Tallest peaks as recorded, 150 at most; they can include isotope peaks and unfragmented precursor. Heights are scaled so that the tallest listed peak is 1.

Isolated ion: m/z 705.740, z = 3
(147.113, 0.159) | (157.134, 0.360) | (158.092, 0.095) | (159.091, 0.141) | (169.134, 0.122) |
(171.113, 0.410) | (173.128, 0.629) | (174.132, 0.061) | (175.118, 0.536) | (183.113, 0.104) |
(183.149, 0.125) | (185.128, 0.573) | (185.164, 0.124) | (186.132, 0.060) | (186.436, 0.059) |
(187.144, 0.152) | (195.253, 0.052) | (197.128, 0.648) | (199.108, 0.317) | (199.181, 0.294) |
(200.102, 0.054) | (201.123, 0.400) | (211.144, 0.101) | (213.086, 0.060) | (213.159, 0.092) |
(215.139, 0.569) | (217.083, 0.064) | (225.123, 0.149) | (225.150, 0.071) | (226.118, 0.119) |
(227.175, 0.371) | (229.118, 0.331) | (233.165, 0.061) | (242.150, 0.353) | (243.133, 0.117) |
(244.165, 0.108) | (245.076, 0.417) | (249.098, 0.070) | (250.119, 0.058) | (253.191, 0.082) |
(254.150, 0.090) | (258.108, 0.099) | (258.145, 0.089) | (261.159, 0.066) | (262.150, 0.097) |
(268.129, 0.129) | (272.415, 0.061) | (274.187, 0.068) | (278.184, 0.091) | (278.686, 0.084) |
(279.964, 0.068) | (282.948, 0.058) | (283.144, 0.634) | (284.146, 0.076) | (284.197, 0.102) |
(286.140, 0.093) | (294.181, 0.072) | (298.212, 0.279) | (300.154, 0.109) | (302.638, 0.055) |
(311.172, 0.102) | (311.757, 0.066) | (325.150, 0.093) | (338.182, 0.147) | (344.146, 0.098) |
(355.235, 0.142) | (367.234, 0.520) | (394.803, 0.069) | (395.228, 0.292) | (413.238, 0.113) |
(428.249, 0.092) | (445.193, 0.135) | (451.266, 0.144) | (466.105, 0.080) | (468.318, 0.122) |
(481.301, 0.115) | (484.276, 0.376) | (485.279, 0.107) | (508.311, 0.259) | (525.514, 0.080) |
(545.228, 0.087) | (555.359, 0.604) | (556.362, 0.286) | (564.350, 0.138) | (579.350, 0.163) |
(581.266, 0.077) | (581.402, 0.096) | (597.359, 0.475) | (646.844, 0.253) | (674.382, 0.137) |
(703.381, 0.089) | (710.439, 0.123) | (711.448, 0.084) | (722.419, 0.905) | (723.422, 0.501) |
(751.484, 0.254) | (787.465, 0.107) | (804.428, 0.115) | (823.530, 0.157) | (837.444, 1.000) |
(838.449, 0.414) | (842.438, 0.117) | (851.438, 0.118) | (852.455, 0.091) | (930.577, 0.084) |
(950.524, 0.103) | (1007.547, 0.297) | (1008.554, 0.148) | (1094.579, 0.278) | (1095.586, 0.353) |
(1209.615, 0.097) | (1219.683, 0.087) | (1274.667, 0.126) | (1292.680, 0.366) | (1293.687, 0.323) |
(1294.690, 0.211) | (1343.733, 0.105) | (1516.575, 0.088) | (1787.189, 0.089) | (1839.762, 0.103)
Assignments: y1-NH3 (158.092), y1 (175.118), a2 (215.139), b2-H2O (225.123), b2 (243.133), internal-SGI (258.145), internal-PTS-H2O (268.129), internal-LGL (284.197), internal-PTS (286.140), internal-LIA (298.212), b3 (300.154), y2 (338.182), internal-GLIA (355.235), b4-H2O (395.228), b4 (413.238), y3 (451.266), b5-H2O (508.311), y4 (564.350), b6-H2O (579.350), b6 (597.359), y12++ (646.844), y13++ (703.381), b7 (710.439), b7 iso1 (711.448), y6 (722.419), y6 iso1 (723.422), b8 (823.530), y7 (837.444), y7 iso1 (838.449), y8 (950.524), y9 (1007.547), y9 iso1 (1008.554), y10 (1094.579), y10 iso1 (1095.586), y12-H2O (1274.667), y12 (1292.680), y12 iso1 (1293.687), y12 iso2 (1294.690)
Rank 1: ELGLIALLPTSGIDGTLIYR (almost certain)
PTMs: none
Chemical formula: C97H163N23O29
Monoisotopic mass: 2114.1987 Da
Bonds covered: 15 of 19
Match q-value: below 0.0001
Order taken from the database: E1-L2, I5-A6, P9-T10, G15-T16

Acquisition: The sample was taken from Aliivibrio salmonicida LFI1238. Sample details: strain: LFI1238; medium: minimal medium with 1% beta-chitin as sole carbon source; time: mid-exponential phase. The proteins underwent trypsin digestion. MS2 spectra: HCD, acquired on Q Exactive.